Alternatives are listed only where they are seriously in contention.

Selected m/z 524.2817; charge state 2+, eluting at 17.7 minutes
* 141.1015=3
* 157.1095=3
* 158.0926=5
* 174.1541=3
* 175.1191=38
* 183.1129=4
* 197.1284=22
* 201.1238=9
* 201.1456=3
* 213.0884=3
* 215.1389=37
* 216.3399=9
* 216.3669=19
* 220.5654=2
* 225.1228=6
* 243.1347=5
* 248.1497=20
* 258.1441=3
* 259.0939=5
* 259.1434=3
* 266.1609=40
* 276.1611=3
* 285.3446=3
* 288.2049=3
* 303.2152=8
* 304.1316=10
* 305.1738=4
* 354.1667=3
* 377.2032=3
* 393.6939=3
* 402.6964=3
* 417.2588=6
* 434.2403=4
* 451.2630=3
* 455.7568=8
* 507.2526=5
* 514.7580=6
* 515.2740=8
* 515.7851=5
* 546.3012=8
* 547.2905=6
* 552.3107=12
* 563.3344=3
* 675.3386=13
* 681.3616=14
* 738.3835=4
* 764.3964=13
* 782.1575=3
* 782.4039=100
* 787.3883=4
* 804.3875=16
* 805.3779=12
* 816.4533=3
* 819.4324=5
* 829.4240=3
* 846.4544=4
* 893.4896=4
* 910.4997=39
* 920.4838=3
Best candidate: HKTETYLR
Reliability: 99%
Chemical formula: C46H74N14O14; Calculated monoisotopic mass: 1046.5509 Da; Precursor error: -2.0 ppm; Intensity explained: 52%; Bond coverage: 7 of 7; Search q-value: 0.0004
Peaks accounted for:
ion	m/z
y1-18	157.1095
y1-17	158.0926
y1	175.1191
b2-18	248.1497
b2	266.1609
y2	288.2049
y3-17	434.2403
y3	451.2630
y7^2	455.7568
parent-18^2	515.2740
y4	552.3107
y5	681.3616
y6-18	764.3964
y6	782.4039
y7-17	893.4896
y7	910.4997

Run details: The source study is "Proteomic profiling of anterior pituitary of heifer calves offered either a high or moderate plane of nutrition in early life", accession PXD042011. The sample was taken from Bos taurus. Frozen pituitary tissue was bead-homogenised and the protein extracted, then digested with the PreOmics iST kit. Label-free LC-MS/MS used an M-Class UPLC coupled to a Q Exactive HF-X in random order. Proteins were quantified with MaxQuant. The digestion used trypsin. How were the ions fragmented? By HCD.